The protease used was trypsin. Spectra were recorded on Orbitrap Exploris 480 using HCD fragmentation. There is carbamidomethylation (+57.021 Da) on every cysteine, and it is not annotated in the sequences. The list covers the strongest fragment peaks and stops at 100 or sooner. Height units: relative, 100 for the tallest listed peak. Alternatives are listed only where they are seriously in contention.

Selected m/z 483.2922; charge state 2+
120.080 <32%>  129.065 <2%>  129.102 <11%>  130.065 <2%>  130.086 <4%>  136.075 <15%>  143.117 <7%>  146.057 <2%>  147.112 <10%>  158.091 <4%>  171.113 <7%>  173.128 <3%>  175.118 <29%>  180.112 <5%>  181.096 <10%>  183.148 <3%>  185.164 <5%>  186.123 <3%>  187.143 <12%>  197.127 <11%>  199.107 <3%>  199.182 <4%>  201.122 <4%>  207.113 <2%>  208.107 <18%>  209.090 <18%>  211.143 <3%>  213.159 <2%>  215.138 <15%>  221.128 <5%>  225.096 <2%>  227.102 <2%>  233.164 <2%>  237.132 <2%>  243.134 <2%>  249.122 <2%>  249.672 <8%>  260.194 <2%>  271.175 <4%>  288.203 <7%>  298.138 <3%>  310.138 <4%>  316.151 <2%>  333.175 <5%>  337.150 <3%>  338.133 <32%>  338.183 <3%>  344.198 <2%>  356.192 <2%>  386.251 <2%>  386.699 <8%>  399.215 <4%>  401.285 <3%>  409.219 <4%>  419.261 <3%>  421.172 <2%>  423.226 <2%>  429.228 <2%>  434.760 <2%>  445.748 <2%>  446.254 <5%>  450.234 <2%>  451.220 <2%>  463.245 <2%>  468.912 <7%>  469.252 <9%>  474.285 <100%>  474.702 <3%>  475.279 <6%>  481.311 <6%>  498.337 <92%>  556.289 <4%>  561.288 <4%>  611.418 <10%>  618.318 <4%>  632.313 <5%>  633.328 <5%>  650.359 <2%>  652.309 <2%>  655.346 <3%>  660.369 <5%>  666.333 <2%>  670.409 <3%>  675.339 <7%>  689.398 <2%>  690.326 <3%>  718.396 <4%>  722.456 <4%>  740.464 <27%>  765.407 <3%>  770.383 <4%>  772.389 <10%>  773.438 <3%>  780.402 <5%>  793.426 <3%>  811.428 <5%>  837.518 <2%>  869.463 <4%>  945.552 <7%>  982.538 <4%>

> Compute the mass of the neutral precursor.
(m/z − 1.00728) × 2 = 964.570 Da.

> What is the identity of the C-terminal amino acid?
Arginine, i.e. R.

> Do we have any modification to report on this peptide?
The answer is no.

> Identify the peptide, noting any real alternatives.
QPELPLIR - 99%

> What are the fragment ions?
prec-H2O 2+ 474.285, y4 498.337, b3-NH3 338.133, y1 175.118, y6 740.464, b2-NH3 209.090, b2-H2O 208.107, int EL-CO 215.138, y5 611.418, y4 2+ 249.672, y2 288.203, y4-NH3 481.311, b6-H2O 660.369, y2-NH3 271.175, y6-H2O 722.456, y1-NH3 158.091, int LP 211.143, b3-H2O 337.150, int PE-CO 199.107, y7 2+ 419.261, int LP-CO 183.148, y3 401.285, b4-NH3 451.220, int PE 227.102, int EL 243.134, b4-H2O 450.234, y7 837.518

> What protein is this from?
Double-strand break repair protein mre-11 (mre-11, Q23255), residues 423 to 430.

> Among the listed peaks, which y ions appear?
y1, y2, y3, y4, y5, y6 and y7.

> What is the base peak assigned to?
The peak at m/z 474.285 belongs to prec-H2O 2+, i.e. the whole peptide after loss of water.